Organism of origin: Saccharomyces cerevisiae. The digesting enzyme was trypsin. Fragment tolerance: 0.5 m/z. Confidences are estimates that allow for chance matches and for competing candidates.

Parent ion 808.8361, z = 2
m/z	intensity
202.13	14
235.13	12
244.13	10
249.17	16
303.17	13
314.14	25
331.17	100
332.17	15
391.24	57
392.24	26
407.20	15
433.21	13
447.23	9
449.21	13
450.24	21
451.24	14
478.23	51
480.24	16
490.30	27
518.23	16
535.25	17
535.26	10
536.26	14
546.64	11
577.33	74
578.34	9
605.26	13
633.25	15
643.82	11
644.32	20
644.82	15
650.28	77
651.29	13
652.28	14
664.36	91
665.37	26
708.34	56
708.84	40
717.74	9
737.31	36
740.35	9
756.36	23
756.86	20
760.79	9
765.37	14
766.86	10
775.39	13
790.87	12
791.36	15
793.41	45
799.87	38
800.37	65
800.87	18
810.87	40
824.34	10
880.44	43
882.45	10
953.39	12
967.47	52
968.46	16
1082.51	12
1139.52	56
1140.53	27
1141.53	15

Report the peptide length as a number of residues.
The peptide has 15 residues.

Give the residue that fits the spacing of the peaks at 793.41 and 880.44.
The observed gap, 87.03, agrees with the residue mass of serine (S), 87.03.

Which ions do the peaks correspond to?
235.13: y2 +ES; 391.24: y3 +R; 490.30: y4 +V; 577.33: y5 +S; 664.36: y6 +S; 793.41: y7 +E; 880.44: y8 +S; 967.47: y9 +S; 1082.51: y10 +D; 1139.52: y11 +G; 643.82: y12^2 +F; 708.34: y13^2 +E; 765.37: y14^2 +N; 202.13: b2 +SN; 331.17: b3 +E; 478.23: b4 +F; 535.25: b5 +G; 650.28: b6 +D; 737.31: b7 +S; 824.34: b8 +S; 953.39: b9 +E; 775.39: y7-H2O; 314.14: b3-NH3; 518.23: b5-NH3; 633.25: b6-NH3; 303.17: a3; 450.24: a4; 756.36: b14^2 or y14-H2O^2; 799.87: prec-H2O^2; 578.34: y5 iso1; 651.29: b6 iso1; 665.37: y6 iso1; 968.46: y9 iso1; 1140.53: y11 iso1

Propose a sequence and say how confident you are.
SNEFGDSSESSVRES 99%

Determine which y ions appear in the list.
y2, y3, y4, y5, y6, y7, y8, y9, y10, y11, y12, y13 and y14.